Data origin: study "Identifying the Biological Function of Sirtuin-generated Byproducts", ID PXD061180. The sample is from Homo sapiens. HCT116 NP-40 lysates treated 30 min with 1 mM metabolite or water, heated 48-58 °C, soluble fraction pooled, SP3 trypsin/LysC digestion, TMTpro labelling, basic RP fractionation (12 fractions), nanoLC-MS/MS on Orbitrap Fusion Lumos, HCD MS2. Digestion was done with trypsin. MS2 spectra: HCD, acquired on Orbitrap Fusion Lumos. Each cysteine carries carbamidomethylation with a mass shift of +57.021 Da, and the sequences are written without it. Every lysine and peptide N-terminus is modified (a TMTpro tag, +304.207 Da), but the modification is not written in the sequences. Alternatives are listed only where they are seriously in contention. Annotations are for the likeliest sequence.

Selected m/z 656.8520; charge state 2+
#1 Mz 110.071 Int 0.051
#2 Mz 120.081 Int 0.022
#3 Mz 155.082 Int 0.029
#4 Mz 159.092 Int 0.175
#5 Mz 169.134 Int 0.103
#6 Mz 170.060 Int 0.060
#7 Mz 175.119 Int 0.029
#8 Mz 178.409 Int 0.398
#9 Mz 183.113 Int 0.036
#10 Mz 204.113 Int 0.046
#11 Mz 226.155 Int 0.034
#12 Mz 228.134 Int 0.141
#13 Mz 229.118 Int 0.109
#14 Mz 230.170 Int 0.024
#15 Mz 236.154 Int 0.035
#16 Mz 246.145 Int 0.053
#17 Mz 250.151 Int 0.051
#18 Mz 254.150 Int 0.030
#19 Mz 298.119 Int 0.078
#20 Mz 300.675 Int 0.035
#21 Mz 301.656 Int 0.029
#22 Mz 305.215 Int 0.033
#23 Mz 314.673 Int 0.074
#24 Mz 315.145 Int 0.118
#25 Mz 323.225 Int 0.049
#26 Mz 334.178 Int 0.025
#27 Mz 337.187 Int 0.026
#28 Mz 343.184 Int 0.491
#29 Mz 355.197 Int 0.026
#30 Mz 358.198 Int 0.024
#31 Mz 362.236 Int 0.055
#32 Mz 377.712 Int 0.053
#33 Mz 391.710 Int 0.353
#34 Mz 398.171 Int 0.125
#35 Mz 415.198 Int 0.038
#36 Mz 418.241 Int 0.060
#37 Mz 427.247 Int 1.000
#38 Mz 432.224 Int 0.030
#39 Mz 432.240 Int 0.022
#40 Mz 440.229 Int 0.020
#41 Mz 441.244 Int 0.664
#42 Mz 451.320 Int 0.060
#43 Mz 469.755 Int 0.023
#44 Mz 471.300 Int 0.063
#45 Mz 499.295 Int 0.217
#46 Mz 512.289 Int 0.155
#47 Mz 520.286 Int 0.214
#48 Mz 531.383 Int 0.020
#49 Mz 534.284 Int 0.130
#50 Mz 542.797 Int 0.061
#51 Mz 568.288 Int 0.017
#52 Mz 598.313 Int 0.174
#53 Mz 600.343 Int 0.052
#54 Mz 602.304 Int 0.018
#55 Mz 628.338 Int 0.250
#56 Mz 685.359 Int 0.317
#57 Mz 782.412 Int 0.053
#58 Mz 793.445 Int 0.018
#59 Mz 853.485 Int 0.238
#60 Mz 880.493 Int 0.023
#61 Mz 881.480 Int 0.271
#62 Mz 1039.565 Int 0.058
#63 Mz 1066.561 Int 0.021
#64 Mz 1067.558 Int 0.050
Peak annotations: 441.244 is b6 2+; 343.184 is b4 2+; 391.710 is b5 2+; 685.359 is b4; 881.480 is b6; 628.338 is b3; 853.485 is a6; 499.295 is b2; 159.092 is imm(W); 598.313 is b8 2+; 228.134 is y2-H2O; 534.284 is b7 2+; 315.145 is int(WQ); 229.118 is y2-NH3; 471.300 is a2; 1039.565 is a7; 362.236 is b1; 782.412 is b5; 246.145 is y2; 600.343 is a3; 110.071 is imm(H); 1067.558 is b7; 415.198 is y3-NH3; 305.215 is tag ion; 432.224 is y3; 254.150 is int(GPV); 155.082 is int(GP); 334.178 is b4-H2O 2+; 432.240 is b6-H2O 2+; 440.229 is int(GPVW)
Putative peptide: GHEGPVWQV, 0.99
Modified residues: only the fixed ones
Molecular formula: C54[13C]7H90N14[15N]2O16
Error: -0.1 ppm
Protein's organism: Homo sapiens
Measured neutral mass: 1311.689 Da
Cleavage: one end was not made by the enzyme